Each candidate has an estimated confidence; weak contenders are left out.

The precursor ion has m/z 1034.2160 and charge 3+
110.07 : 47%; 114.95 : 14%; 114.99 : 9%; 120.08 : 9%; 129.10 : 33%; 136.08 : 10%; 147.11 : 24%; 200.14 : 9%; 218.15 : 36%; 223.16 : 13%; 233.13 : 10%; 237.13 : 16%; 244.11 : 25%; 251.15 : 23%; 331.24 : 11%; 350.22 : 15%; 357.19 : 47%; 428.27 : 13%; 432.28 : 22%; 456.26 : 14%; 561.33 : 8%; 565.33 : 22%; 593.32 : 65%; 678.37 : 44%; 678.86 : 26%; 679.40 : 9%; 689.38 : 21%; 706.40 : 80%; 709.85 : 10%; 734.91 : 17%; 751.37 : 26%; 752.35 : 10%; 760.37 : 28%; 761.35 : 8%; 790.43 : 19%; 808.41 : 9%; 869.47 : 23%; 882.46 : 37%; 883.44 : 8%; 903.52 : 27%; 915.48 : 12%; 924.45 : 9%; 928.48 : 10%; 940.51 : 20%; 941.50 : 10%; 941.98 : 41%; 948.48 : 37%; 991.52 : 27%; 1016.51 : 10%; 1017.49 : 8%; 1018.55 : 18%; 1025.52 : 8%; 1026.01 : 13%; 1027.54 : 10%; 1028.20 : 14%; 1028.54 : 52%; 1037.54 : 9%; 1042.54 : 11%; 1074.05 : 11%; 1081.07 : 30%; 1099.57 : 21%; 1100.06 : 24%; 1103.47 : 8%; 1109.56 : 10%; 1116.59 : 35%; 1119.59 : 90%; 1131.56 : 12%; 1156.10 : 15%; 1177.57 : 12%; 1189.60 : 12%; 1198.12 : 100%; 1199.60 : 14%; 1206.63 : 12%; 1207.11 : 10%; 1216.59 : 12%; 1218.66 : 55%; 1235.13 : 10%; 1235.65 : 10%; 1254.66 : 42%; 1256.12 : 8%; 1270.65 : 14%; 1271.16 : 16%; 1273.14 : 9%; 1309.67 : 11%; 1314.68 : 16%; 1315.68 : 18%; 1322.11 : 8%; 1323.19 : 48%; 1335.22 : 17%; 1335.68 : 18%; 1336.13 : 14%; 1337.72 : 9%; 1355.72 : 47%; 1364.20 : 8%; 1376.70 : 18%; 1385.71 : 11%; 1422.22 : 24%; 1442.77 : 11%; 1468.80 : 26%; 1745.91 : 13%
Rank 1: WGLVHIYASYNNTILHVTDLTGAETIAK - very strong
Intensity explained: 75% | Backbone bonds with an ion: 24 of 27 | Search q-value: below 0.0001 | Taxon: Methanococcus maripaludis
Interpreted peaks:
147.11 → y1
218.15 → y2
331.24 → y3
432.28 → y4
561.33 → y5
689.38 → y7
790.43 → y8
903.52 → y9
1018.55 → y10
1119.59 → y11
1218.66 → y12
1355.72 → y13
678.37 → y13 2+
1468.80 → y14
734.91 → y14 2+
1037.54 → y19 2+
1081.07 → y20 2+
1116.59 → y21 2+
1198.12 → y22 2+
1254.66 → y23 2+
1323.19 → y24 2+
915.48 → y25 3+
244.11 → b2
357.19 → b3
456.26 → b4
593.32 → b5
706.40 → b6
869.47 → b7
940.51 → b8
1027.54 → b9
709.85 → b12 2+
760.37 → b13 2+
1745.91 → b15
941.98 → b16 2+
991.52 → b17 2+
1099.57 → b19 2+
1156.10 → b20 2+
1206.63 → b21 2+
1235.13 → b22 2+
1270.65 → b23 2+
1385.71 → b25 2+
129.10 → y1-H2O
200.14 → y2-H2O
1337.72 → y13-H2O
1189.60 → y22-NH3 2+
1314.68 → y24-NH3 2+
1364.20 → y25-NH3 2+
751.37 → b13-H2O 2+
808.41 → b14-NH3 2+
1376.70 → b25-H2O 2+
428.27 → a4
565.33 → a5
1028.20 → p-H2O 3+
1028.54 → p-NH3 3+
223.16 → internal HI-CO
237.13 → internal VH
251.15 → internal HI
350.22 → internal LVH
110.07 → imm(H)
136.08 → imm(Y)

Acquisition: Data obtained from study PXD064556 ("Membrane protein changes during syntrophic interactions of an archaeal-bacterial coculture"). Species listed for the study: Nitratidesulfovibrio vulgaris str. Hildenborough and Methanococcus maripaludis S2. Sample conditions: treatment: monoculture; material: whole cells; medium: CCMA medium, anaerobic, 37 °C; time: stationary phase. Digested with trypsin. Spectra were acquired by HCD fragmentation; the instrument was Orbitrap Exploris 480.